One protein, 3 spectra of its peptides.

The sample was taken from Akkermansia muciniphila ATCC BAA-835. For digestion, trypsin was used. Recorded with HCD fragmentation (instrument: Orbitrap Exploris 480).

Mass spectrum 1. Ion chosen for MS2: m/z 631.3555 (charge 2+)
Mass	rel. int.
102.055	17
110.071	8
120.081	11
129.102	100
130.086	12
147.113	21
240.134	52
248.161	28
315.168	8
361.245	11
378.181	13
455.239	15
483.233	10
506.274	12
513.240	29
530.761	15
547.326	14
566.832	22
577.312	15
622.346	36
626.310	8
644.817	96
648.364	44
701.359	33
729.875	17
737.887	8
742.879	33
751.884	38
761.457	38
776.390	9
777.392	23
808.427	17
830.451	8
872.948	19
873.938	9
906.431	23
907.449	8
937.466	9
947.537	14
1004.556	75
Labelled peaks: 147.11 -> y1+ +K | 248.16 -> y2+ +T | 361.25 -> y3+ +I | 547.33 -> y4+ +W | 648.36 -> y5+ +T | 761.46 -> y6+ +L | 947.54 -> y7+ +W | 1004.56 -> y8+ +G | 566.83 -> y9++ +K | 315.17 -> b3+ +EKG | 129.10 -> y1-H2O+ | 130.09 -> y1-NH3+ | 240.13 -> b2-H2O+ | 483.23 -> b4-H2O+ | 102.06 -> a1+ | 622.35 -> p-H2O++
Peptide candidates:
  EKGWLTWITK (high)
Probable second peptide in the scan: RPGSDLRYDLDITLEEAAKGCAK, charge 4, m/z 631.07; its peaks: 378.18 -> y4+ | 506.27 -> y5+ | 513.24 -> b5+ | 577.31 -> y6+ | 777.39 -> y8+ | 906.43 -> y9+

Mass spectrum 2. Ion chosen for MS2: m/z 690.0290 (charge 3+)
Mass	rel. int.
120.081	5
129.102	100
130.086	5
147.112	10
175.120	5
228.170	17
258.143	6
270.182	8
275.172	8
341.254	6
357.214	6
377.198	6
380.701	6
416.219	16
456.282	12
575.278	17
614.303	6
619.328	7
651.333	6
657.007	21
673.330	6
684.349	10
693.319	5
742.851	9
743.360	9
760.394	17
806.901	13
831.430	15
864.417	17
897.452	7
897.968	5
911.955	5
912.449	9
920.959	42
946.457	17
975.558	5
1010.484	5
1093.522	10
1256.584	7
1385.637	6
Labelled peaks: 147.11 -> y1+ +K | 275.17 -> y2+ +Q | 575.28 -> y5+ +GNE | 760.39 -> y7+ +GK | 380.70 -> y7++ | 831.43 -> y8+ +A | 416.22 -> y8++ | 946.46 -> y9+ +D | 1093.52 -> y10+ +F | 1256.58 -> y11+ +Y | 1385.64 -> y12+ +E | 693.32 -> y12++ | 742.85 -> y13++ +V | 806.90 -> y14++ +K | 864.42 -> y15++ +D | 920.96 -> y16++ +L | 614.30 -> y16+++ | 657.01 -> y17+++ +K | 228.17 -> b2+ +VK | 341.25 -> b3+ +L | 456.28 -> b4+ +D | 975.56 -> b8+ | 619.33 -> b10++ +FD | 897.45 -> b16++ | 129.10 -> y1-H2O+ | 130.09 -> y1-NH3+ | 258.14 -> y2-NH3+ | 743.36 -> y7-NH3+ | 911.96 -> y16-H2O++ | 912.45 -> y16-NH3++ | 684.35 -> p-NH3+++ | 357.21 -> int(KLD) | 120.08 -> imm. F
Peptide candidates:
  VKLDKVEYFDAGKGNEQK (very high)

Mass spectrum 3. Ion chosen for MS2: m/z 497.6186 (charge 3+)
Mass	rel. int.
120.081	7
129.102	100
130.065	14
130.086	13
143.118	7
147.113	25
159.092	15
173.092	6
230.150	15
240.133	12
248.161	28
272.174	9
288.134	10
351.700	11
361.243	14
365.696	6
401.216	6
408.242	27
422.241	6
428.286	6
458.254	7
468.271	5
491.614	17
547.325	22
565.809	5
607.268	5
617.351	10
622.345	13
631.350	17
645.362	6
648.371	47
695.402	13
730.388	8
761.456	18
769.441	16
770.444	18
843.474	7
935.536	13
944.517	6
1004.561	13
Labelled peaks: 147.11 -> y1+ +K | 248.16 -> y2+ +T | 361.24 -> y3+ +I | 547.33 -> y4+ +W | 648.37 -> y5+ +T | 761.46 -> y6+ +L | 1004.56 -> y8+ +GW | 631.35 -> y10++ +EK | 695.40 -> y11++ +K | 230.15 -> b2+ +TK | 730.39 -> b6+ | 365.70 -> b6++ | 843.47 -> b7+ +L | 422.24 -> b7++ | 944.52 -> b8+ +T | 565.81 -> b9++ +W | 622.35 -> b10++ +I | 129.10 -> y1-H2O+ | 130.09 -> y1-NH3+ | 491.61 -> p-H2O+++ | 288.13 -> int(TW) | 401.22 -> int(WLT) | 159.09 -> imm. W
Peptide candidates:
  TKEKGWLTWITK (very high)

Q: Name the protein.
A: Outer membrane protein assembly factor BamA (Amuc_1053, B2UQZ4).

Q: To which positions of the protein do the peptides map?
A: TKEKGWLTWITK (242-253), EKGWLTWITK (244-253), VKLDKVEYFDAGKGNEQK (281-298).

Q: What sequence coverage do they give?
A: Sequence coverage: 30/807 residues, 4%.